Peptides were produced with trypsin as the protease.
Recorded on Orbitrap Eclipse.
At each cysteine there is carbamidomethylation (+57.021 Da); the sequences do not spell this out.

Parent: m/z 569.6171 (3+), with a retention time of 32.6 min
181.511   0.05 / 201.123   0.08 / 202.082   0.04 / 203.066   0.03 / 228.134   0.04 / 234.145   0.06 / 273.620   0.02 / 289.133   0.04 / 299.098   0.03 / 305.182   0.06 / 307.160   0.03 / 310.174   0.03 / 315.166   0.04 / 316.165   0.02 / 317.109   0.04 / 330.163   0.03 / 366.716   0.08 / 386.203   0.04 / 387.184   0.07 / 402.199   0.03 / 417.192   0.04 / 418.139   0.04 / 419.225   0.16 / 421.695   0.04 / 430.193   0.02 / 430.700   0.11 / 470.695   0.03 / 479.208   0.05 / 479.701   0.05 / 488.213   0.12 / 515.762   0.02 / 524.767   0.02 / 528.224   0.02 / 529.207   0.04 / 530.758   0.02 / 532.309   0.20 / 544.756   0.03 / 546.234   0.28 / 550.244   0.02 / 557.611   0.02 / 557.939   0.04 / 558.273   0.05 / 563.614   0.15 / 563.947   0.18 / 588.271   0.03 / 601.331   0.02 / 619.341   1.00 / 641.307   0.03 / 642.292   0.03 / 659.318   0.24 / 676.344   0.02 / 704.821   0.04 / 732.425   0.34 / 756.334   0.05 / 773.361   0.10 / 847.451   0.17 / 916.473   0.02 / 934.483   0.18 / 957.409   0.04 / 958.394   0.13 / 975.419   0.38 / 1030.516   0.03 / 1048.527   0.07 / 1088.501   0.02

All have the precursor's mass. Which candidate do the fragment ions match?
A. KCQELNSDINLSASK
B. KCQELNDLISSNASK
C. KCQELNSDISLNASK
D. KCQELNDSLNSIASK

Select C (KCQELNSDISLNASK).

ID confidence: 99%
Matched peaks: 234.15 (y(2)+), 305.18 (y(3)+), 419.23 (y(4)+), 532.31 (y(5)+), 619.34 (y(6)+), 310.17 (y(6)++), 732.43 (y(7)+), 366.72 (y(7)++), 847.45 (y(8)+), 934.48 (y(9)+), 1048.53 (y(10)+), 524.77 (y(10)++), 289.13 (b(2)+), 417.19 (b(3)+), 546.23 (b(4)+), 273.62 (b(4)++), 659.32 (b(5)+), 330.16 (b(5)++), 773.36 (b(6)+), 387.18 (b(6)++), 430.70 (b(7)++), 975.42 (b(8)+), 488.21 (b(8)++), 1088.50 (b(9)+), 544.76 (b(9)++), 588.27 (b(10)++), 402.20 (y(4)-NH3+), 601.33 (y(6)-H2O+), 916.47 (y(9)-H2O+), 1030.52 (y(10)-H2O+), 515.76 (y(10)-H2O++), 528.22 (b(4)-H2O+), 529.21 (b(4)-NH3+), 641.31 (b(5)-H2O+), 642.29 (b(5)-NH3+), 756.33 (b(6)-NH3+), 421.70 (b(7)-H2O++), 957.41 (b(8)-H2O+), 958.39 (b(8)-NH3+), 479.21 (b(8)-H2O++), 479.70 (b(8)-NH3++), 563.61 (prec-H2O+++), 563.95 (prec-NH3+++), 201.12 (IS internal), 202.08 (NS internal), 203.07 (SD internal), 228.13 (LN internal), 299.10 (NSD-H2O internal), 315.17 (LNS internal), 317.11 (NSD internal), 386.20 (SLNA internal), 418.14 (CQE internal), 430.19 (LNSD internal)